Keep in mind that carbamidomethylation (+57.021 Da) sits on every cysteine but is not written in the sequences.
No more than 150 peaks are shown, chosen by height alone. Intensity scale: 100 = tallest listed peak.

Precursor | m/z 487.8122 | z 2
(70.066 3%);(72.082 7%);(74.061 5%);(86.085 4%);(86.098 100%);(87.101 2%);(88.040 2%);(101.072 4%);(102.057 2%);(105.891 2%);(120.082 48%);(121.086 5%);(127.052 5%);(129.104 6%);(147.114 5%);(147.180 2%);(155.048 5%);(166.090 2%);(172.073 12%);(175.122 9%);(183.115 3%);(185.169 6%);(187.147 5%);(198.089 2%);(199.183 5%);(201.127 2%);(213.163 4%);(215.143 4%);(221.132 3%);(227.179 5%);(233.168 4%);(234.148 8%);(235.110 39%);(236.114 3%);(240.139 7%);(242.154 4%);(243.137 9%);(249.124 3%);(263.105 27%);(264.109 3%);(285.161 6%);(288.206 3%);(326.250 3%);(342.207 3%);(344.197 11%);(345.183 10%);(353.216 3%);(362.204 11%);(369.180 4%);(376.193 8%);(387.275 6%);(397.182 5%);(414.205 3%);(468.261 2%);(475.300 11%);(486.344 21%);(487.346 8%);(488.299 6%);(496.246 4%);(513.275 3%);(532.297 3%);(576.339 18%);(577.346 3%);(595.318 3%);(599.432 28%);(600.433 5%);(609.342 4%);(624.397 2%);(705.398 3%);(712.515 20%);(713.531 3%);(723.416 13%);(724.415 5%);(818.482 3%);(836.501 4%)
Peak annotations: 175.122 y1, 288.206 y2, 387.275 y3, 599.432 y5, 712.515 y6, 263.105 b2, 376.193 b3, 88.040 a1, 235.110 a2, 185.169 LV-CO internal, 199.183 LL-CO internal, 213.163 LV internal, 227.179 LL internal, 72.082 imm. V, 86.098 imm. L/I, 120.082 imm. F, 87.101 imm. L/I+i, 121.086 imm. F+i, 236.114 a2+i, 264.109 b2+i, 600.433 y5+i
Putative peptide: DFLLVVLR
Assignment confidence: probable, 95%
Could also be: none
Elemental formula: C47H79N11O11
Theoretical neutral mass: 973.5961 Da
Explained intensity: 54%
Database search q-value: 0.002
Source protein: ATP-dependent RNA helicase A (DHX9, Q08211)
Taxon: Homo sapiens
Neutral mass: 973.610 Da
Cleavage: one end was not made by the enzyme
Residues the ladder does not order: D1-F2, L4-V5

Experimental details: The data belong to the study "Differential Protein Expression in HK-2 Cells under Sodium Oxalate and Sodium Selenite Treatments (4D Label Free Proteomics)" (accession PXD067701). The material is from Homo sapiens. Conditions of this sample: strain: HK-2; material: cells; treatment: sodium oxalate. Protease: trypsin. Note that the data were acquired on Q Exactive with HCD fragmentation.